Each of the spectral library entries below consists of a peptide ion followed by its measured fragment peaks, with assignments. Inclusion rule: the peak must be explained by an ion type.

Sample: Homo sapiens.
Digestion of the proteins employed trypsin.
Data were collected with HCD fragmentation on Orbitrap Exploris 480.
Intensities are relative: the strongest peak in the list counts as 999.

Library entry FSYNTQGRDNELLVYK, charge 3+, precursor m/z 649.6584
x=120.08 y=999 [immonium F]
x=129.10 y=151 [y1-H2O]
x=130.09 y=85 [y1-NH3]
x=136.08 y=454 [immonium Y]
x=147.11 y=204 [y1]
x=207.11 y=282 [a2]
x=216.10 y=41 [NT internal]
x=235.11 y=149 [b2]
x=272.13 y=33 [RD internal]
x=310.18 y=249 [y2]
x=409.24 y=82 [y3]
x=522.33 y=34 [y4]
x=603.83 y=73 [y10++]
x=667.86 y=73 [y11++]
x=718.38 y=85 [y12++]
x=718.88 y=97 [y12++ M+1]
x=766.89 y=51 [y13-NH3++]
x=767.39 y=68 [y13-NH3++ M+1]
x=775.40 y=208 [y13++]
x=848.43 y=62 [y14-NH3++]
x=848.92 y=74 [y14-NH3++ M+1]
x=856.93 y=424 [y14++]
x=891.44 y=63 [y15-H2O++]
x=891.94 y=98 [y15-H2O++ M+1]
x=900.45 y=407 [y15++]
Estimated probability: 0.99

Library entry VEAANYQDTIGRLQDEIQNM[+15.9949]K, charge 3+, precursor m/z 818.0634
x=129.10 y=130 [y1-H2O]
x=136.08 y=325 [immonium Y]
x=147.11 y=168 [y1]
x=201.12 y=853 [a2]
x=229.12 y=999 [b2]
x=257.12 y=61 [AAN internal]
x=300.16 y=449 [b3]
x=371.19 y=96 [b4]
x=408.19 y=98 [y3]
x=468.21 y=131 [b5-NH3]
x=648.30 y=68 [b6]
x=674.34 y=173 [y11++]
x=674.84 y=202 [y11++ M+1]
x=749.41 y=77 [y13-CH4SO++]
x=778.38 y=72 [y6]
x=781.40 y=164 [y13++]
x=781.91 y=239 [y13++ M+1]
x=806.92 y=94 [y14-CH4SO++]
x=838.92 y=222 [y14++]
x=893.41 y=141 [y7]
x=894.44 y=80 [y15-NH3++]
x=902.95 y=704 [y15++]
x=952.48 y=128 [y16-CH4SO++]
x=984.48 y=349 [y16++]
x=1009.50 y=229 [y17-CH4SO++]
x=1021.46 y=63 [y8]
x=1032.99 y=92 [y17-NH3++]
x=1041.50 y=489 [y17++]
x=1077.02 y=367 [y18++]
x=1080.54 y=203 [y19-CH4SO++]
x=1081.04 y=374 [y19-CH4SO++ M+1]
x=1112.54 y=735 [y19++]
x=1145.06 y=106 [y20-CH4SO++]
x=1177.06 y=99 [y20++]
Estimated probability: 0.99

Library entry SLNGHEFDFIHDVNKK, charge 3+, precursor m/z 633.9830
x=120.08 y=257 [immonium F]
x=129.10 y=394 [y1-H2O]
x=130.09 y=228 [y1-NH3]
x=147.11 y=477 [y1]
x=173.13 y=999 [a2]
x=195.09 y=100 [GH internal]
x=201.12 y=300 [b2]
x=228.13 y=43 [LN internal]
x=243.15 y=78 [NK internal]
x=253.09 y=44 [HD internal]
x=257.20 y=43 [y2-H2O]
x=275.21 y=78 [y2]
x=309.13 y=54 [NGH internal]
x=324.13 y=67 [GHE internal]
x=352.16 y=59 [HDV internal]
x=361.70 y=53 [y6-H2O++]
x=370.71 y=360 [y6++]
x=372.19 y=47 [b4]
x=389.25 y=112 [y3]
x=427.25 y=63 [y7++]
x=466.20 y=76 [HDVN internal]
x=481.25 y=63 [a5]
x=488.32 y=123 [y4]
x=491.77 y=44 [y8-H2O++]
x=500.78 y=304 [y8++]
x=509.25 y=123 [b5]
x=567.28 y=449 [y14+++]
x=585.33 y=46 [y5-H2O]
x=603.35 y=224 [y5]
x=604.97 y=70 [y15+++]
x=627.98 y=271 [prec-H2O+++]
x=628.31 y=563 [prec-NH3+++]
x=631.83 y=44 [y10++]
x=632.33 y=57 [y10++ M+1]
x=638.29 y=109 [b6]
x=687.35 y=74 [y11-H2O++]
x=696.35 y=186 [y11++]
x=706.81 y=164 [b12++]
x=707.32 y=250 [b12++ M+1]
x=722.39 y=66 [y6-H2O]
x=740.40 y=553 [y6]
x=756.35 y=75 [b13++]
x=764.88 y=337 [y12++]
x=785.36 y=76 [b7]
x=793.39 y=257 [y13++]
x=813.37 y=60 [b14++]
x=813.87 y=79 [b14++ M+1]
x=836.47 y=49 [y7-NH3]
x=841.90 y=164 [y14-NH3++]
x=850.41 y=618 [y14++]
x=868.90 y=52 [b15-NH3++]
x=877.42 y=175 [b15++]
x=877.92 y=210 [b15++ M+1]
x=900.38 y=258 [b8]
x=1047.45 y=388 [b9]
x=1160.54 y=202 [b10]
Estimated probability: 0.99

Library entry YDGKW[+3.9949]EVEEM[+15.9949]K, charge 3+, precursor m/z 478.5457
x=129.10 y=304 [y1-H2O]
x=130.09 y=64 [y1-NH3]
x=136.08 y=999 [immonium Y]
x=147.11 y=82 [y1]
x=186.12 y=108 [GK internal]
x=211.11 y=43 [EV-H2O internal]
x=229.12 y=18 [EV internal]
x=230.15 y=41 [y2-CH4SO]
x=251.10 y=106 [a2]
x=259.09 y=15 [EE internal]
x=279.10 y=74 [b2]
x=294.15 y=80 [y2]
x=301.15 y=34 [DGK internal]
x=319.18 y=15 [KW[+3.9949] internal]
x=326.16 y=16 [y5++]
x=327.65 y=18 [b5++]
x=405.18 y=38 [y3-H2O]
x=423.19 y=58 [y3]
x=472.54 y=25 [prec-H2O+++]
x=488.24 y=72 [y4-CH4SO]
x=491.23 y=18 [DGKW[+3.9949] internal]
x=534.22 y=47 [y4-H2O]
x=546.27 y=23 [y9-CH4SO++]
x=552.23 y=122 [y4]
x=569.27 y=19 [y9-H2O++]
x=578.27 y=154 [y9++]
x=587.30 y=45 [y5-CH4SO]
x=603.79 y=95 [y10-CH4SO++]
x=626.78 y=57 [y10-H2O++]
x=635.78 y=269 [y10++]
x=651.30 y=94 [y5]
x=716.34 y=43 [y6-CH4SO]
x=762.33 y=21 [y6-H2O]
x=780.34 y=84 [y6]
x=783.33 y=33 [b6]
x=906.42 y=49 [y7-CH4SO]
x=952.41 y=17 [y7-H2O]
x=970.42 y=98 [y7]
Estimated probability: 0.90